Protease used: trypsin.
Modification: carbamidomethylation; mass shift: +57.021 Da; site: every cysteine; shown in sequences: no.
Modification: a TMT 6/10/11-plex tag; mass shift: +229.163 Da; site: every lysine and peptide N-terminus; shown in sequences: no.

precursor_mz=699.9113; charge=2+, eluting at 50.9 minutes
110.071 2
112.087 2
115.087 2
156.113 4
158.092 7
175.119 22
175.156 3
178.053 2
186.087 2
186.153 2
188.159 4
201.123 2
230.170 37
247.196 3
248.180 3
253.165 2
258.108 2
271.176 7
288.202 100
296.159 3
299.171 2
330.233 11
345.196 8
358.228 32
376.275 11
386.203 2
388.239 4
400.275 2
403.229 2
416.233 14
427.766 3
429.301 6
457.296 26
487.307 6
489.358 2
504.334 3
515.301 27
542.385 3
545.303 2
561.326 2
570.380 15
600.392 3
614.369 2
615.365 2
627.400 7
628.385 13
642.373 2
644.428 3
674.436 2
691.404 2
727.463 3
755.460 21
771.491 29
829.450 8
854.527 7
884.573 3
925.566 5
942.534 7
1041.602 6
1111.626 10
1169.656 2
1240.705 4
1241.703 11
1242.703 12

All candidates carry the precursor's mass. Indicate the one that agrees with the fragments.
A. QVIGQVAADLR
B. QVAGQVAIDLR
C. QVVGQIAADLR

A

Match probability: 90%
Interpreted peaks:
175.119: y1
288.202: y2
403.229: y3
545.303: y5
829.450: y8
942.534: y9
1041.602: y10
358.228: b1
457.296: b2
570.380: b3
627.400: b4
755.460: b5
854.527: b6
925.566: b7
1111.626: b9
158.092: y1-NH3
271.176: y2-NH3
386.203: y3-NH3
330.233: a1
429.301: a2
542.385: a3
727.463: a5
691.404: precursor-NH3^2+
186.087: int. GQ
258.108: int. AAD
299.171: int. IGQ
112.087: immonium R-NH3
230.170: intact tag
Apparently also in the isolation window: DAVIPGLQK [z=2] - y1 376.275, b2 416.233, y2 504.334, b3 515.301, b4 628.385, y4 674.436, y5 771.491, y6 884.573